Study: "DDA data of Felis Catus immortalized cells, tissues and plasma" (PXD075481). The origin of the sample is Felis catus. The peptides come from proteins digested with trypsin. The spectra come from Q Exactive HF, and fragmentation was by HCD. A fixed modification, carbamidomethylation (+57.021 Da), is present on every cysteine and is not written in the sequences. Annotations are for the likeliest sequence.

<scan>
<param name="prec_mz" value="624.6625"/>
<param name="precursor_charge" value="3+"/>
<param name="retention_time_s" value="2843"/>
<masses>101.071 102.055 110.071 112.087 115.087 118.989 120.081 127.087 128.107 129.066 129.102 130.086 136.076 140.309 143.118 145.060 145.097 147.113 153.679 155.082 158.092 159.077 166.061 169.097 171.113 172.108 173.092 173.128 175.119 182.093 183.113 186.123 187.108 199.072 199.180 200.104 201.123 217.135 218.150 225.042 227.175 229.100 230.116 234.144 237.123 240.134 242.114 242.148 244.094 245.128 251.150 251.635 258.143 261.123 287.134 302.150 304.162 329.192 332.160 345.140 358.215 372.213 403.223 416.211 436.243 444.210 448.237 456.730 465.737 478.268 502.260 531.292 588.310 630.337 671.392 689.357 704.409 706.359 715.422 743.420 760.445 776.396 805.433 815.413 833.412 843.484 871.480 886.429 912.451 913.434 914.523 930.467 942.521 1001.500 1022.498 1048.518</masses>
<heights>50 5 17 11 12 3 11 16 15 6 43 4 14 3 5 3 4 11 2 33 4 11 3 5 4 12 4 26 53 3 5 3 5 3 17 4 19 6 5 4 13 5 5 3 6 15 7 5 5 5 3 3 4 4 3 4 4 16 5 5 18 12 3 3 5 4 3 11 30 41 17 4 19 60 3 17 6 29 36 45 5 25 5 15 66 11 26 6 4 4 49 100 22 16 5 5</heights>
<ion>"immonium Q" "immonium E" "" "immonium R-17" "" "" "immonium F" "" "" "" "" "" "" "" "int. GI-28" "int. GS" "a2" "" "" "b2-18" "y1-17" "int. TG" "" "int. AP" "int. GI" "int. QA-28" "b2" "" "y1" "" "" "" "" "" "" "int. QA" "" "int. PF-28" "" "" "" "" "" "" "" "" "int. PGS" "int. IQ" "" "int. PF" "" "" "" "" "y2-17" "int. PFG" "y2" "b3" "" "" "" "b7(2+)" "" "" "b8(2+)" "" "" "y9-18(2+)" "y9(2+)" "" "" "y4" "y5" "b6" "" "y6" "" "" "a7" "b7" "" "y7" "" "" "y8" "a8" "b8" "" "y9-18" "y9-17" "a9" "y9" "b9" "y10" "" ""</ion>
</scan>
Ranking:
  TARPFGIQAPGSTGQVER: 99%
Elemental formula: C80H130N26O26
Error: +0.4 ppm
Bonds covered: 13 of 17
From protein: Synaptopodin (SYNPO, A0ABI7YHV3)
Protein positions: 487-504
Organism: Felis catus
Precursor neutral mass: 1870.966 Da
Order not shown by the fragments: T1-A2, P4-G6, Q15-V16
Probably mixed in: VTGADVPMPYAK [z=2] - 147.113 (y1), 201.123 (b2), 218.150 (y2), 258.143 (b3), 444.210 (b5), 478.268 (y4), 706.359 (y6), 805.433 (y7), 1048.518 (y10)